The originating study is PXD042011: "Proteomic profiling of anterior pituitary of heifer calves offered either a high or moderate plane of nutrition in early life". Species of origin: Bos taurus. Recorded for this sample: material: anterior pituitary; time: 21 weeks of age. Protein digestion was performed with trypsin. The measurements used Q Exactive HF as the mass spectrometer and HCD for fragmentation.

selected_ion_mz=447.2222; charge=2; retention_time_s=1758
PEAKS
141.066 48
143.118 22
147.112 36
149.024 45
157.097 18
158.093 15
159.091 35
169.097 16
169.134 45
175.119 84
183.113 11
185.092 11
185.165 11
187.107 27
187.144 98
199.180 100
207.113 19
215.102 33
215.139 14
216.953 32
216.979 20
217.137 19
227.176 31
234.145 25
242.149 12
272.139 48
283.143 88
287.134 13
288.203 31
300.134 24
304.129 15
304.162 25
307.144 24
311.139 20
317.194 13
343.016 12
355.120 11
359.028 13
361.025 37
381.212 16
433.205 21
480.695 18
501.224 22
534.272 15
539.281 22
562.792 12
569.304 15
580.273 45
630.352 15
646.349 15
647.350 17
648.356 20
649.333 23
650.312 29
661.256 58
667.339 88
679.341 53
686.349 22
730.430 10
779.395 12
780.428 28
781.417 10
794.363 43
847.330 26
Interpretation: VDVFEER
Confidence: 99%
Close rivals: none
Calculated mass: 892.4290 Da
Precursor mass error: +0.9 ppm
Intensity explained: 19%
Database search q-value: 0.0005
From protein: Thiopurine S-methyltransferase (TPMT, Q17QQ2)
Taxon: Bos taurus
Order taken from the database: none
Peak assignments: [(175.119, "y1"), (679.341, "y5"), (580.273, "y4"), (794.363, "y6"), (215.102, "b2"), (187.107, "a2"), (304.162, "y2"), (433.205, "y3"), (158.093, "y1-NH3"), (287.134, "y2-NH3")]